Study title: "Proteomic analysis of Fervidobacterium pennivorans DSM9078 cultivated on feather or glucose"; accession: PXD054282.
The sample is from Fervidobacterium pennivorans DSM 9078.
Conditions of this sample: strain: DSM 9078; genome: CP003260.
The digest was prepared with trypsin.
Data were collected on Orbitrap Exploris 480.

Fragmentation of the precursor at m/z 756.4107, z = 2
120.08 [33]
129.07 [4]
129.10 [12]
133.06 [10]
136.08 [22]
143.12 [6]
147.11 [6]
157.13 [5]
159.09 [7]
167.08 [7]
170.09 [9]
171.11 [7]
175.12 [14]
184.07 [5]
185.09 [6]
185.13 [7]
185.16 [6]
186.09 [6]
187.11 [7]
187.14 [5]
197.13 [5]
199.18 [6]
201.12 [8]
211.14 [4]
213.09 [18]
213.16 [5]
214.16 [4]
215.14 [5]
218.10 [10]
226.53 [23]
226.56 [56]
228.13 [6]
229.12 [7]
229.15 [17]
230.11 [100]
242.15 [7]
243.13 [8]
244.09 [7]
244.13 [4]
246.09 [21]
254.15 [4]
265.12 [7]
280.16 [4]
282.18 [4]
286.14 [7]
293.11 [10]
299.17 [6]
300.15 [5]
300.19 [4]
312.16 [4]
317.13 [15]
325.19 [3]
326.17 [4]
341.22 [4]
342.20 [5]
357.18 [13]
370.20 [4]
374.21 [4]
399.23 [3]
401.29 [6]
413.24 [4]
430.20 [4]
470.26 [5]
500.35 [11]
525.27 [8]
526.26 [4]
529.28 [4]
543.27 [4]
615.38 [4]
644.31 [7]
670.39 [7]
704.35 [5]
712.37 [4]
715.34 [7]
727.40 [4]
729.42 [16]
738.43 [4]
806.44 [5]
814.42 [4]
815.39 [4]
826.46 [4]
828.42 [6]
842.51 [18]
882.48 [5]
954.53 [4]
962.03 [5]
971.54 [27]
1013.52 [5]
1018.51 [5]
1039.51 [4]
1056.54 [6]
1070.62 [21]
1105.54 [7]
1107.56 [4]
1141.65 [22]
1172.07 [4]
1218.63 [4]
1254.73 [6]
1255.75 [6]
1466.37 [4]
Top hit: AGLGMVDGILELLPN
Reliability: 0.99
Mods: none
Calculated mass: 1510.8065 Da
Explained intensity: 20%
Taxon: Fervidobacterium pennivorans
Precursor neutral mass: 1510.807 Da
Residues whose order the peaks leave open: A1-G2, M5-V6, G8-I9, L10-E11
Peak labels: 133.06 is y1, 230.11 is y2, 129.07 is b2, 242.15 is b3, 299.17 is b4, 529.28 is b6, 644.31 is b7, 814.42 is b9, 1056.54 is b11, 213.09 is y2-NH3, 325.19 is y3-H2O, 326.17 is y3-NH3, 214.16 is a3